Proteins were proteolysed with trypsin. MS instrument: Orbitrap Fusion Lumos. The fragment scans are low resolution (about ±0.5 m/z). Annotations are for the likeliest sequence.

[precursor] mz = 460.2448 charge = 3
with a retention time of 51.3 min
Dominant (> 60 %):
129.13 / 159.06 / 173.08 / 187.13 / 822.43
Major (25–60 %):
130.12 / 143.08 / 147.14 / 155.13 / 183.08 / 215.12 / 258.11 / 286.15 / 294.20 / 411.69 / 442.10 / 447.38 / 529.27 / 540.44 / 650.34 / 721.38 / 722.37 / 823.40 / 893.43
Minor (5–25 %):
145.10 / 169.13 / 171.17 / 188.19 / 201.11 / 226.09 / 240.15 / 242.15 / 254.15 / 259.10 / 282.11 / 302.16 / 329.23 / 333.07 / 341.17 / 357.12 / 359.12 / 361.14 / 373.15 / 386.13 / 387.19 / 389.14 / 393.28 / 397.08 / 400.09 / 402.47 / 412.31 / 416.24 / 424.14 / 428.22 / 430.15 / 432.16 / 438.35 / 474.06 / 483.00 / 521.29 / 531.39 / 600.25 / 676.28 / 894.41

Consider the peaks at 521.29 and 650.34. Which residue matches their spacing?
Here the gap is 129.05, a match for glutamate (E) with its residue mass of 129.04.

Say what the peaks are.
147.14 → y1
294.20 → y2
393.28 → y3
521.29 → y4
650.34 → y5
721.38 → y6
361.14 → y6(2+)
822.43 → y7
411.69 → y7(2+)
893.43 → y8
447.38 → y8(2+)
483.00 → y9(2+)
540.44 → y10(2+)
201.11 → b2
430.15 → b9(2+)
129.13 → y1-H2O
183.08 → b2-H2O
282.11 → b3-H2O
173.08 → a2
722.37 → y6 M+1
823.40 → y7 M+1
894.41 → y8 M+1

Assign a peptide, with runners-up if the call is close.
EAVDAATAEKVFK (prob. 99%)